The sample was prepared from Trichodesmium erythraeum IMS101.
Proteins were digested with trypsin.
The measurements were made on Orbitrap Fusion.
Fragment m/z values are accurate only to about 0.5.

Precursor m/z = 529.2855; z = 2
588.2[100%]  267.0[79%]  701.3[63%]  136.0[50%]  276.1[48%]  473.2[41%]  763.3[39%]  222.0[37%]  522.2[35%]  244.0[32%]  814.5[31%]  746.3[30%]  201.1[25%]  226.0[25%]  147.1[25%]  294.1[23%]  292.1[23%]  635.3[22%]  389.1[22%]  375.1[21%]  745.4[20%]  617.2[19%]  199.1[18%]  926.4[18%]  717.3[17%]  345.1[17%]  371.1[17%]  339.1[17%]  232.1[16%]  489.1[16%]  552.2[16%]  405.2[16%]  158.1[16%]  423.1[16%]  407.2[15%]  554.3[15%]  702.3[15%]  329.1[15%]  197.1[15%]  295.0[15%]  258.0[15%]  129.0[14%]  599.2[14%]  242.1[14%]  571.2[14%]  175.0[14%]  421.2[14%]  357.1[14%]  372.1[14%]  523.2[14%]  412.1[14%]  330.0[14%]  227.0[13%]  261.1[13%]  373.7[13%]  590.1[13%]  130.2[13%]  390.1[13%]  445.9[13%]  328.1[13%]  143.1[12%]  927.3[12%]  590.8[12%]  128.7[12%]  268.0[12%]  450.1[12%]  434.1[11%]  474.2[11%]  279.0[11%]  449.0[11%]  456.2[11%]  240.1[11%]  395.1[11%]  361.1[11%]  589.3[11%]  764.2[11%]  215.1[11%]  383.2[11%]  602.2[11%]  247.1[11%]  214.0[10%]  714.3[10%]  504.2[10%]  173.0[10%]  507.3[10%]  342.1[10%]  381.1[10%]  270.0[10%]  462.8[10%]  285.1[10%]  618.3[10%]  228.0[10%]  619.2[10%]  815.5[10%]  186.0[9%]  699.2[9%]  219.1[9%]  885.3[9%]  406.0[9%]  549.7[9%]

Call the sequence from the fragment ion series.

In neutral form, the 2+ precursor at m/z 529.2855 has a mass of 1056.556 Da.

y series (read from the C-terminus; start 19.018, water plus a proton):
y1 175.0: +156.0 = R
y2 232.1: +57.1 = G
y3 345.1: +113.0 = L/I
y4 473.2: +128.1 = K/Q
y5 588.2: +115.0 = D
y6 701.3: +113.1 = L/I
y7 814.5: +113.2 = L/I
Delta (MH+ - last y): 243.1 = a gap, perhaps D + K/Q, or E + N, or G + W, or R + S

We read the b series from the N-terminus, starting from a proton (1.007):
b2 244.0: +243.0 = a gap, perhaps D + K/Q, or E + N, or G + W, or R + S
b3 357.1: +113.1 = L/I

That gives {243.0}LLD(K/Q)LGR; these steps do not settle the rest. Mass does not tell L from I, so L stands for either.

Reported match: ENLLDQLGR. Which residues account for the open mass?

243.0 = EN (calculated 243.086)
The peptide's calculated mass is 1056.556 Da.

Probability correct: 99%
Peak assignments: 588.2 y5 | 701.3 y6 | 473.2 y4 | 244.0 b2 | 814.5 y7 | 226.0 b2-H2O | 345.1 y3 | 339.1 b3-H2O | 232.1 y2 | 158.1 y1-NH3 | 702.3 y6 isotope | 329.1 a3 | 571.2 y5-NH3 | 175.0 y1 | 357.1 b3 | 474.2 y4 isotope | 589.3 y5 isotope | 215.1 y2-NH3 | 214.0 y2-H2O | 815.5 y7 isotope